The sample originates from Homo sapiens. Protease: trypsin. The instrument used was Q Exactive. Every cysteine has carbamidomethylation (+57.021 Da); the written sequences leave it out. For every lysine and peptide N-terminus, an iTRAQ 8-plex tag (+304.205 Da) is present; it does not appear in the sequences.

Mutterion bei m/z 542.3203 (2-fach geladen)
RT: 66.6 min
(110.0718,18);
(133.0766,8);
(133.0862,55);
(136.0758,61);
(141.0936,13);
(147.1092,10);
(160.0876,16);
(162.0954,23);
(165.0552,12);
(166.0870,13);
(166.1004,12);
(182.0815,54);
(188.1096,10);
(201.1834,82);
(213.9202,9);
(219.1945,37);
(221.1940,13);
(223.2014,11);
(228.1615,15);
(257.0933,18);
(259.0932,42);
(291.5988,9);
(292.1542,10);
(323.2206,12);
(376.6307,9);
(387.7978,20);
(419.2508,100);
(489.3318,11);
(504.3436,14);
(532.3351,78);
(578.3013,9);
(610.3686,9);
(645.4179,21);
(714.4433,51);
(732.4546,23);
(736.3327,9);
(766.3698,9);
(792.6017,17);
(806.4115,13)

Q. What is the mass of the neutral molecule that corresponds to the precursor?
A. With 1.00728 as the proton mass, (m/z − 1.00728) × 2 = 1082.626 Da.

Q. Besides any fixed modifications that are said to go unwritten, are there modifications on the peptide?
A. No, none to report.

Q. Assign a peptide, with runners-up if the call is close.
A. NLLSVAY
Confidence: 0.95

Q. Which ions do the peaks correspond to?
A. {"419.2508": "b1", "532.3351": "b2", "136.0758": "immonium Y", "182.0815": "y1", "714.4433": "b4-H2O", "732.4546": "b4", "645.4179": "b3", "504.3436": "a2"}

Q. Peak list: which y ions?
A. y1.

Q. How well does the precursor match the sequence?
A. The computed m/z is 542.3212; the error is therefore -1.7 ppm.

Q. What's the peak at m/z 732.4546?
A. Identity of m/z 732.4546: b4 - the first 4 residues (NLLS), charge 1+.

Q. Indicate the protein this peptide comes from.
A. 14-3-3 protein eta (YWHAH, Q04917), residues 43 to 49; it is shared, with other genes numbering 6.